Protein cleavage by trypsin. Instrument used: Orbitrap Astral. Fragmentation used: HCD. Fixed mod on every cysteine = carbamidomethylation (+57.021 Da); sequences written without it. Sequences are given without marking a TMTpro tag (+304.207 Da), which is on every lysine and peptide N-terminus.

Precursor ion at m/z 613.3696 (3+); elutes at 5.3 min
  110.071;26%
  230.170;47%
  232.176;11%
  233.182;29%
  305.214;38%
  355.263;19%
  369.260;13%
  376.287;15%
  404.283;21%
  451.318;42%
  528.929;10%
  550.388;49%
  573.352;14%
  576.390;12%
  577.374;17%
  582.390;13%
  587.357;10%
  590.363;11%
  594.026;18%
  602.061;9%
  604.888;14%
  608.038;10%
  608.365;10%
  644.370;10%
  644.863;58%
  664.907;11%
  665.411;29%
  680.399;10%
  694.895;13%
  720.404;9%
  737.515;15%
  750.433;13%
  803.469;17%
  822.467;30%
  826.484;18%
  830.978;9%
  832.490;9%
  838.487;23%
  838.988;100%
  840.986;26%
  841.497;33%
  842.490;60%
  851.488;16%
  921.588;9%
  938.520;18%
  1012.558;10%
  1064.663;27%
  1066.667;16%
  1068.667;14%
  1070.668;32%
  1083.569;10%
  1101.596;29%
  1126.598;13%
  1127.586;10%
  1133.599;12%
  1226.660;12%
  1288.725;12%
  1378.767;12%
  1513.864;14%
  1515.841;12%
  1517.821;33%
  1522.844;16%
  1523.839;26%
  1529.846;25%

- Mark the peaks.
  y1 = 451.318, y2 = 550.388, y3 = 665.411, y4 = 851.488, y5 = 938.520, y6 = 1101.596, b1 = 737.515, b1^2 = 369.260, b4^2 = 587.357, b5 = 1288.725, b5^2 = 644.863, y6-H2O = 1083.569, intact tag = 305.214

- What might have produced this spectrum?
  #1 KYSWDVK (confidence 99%)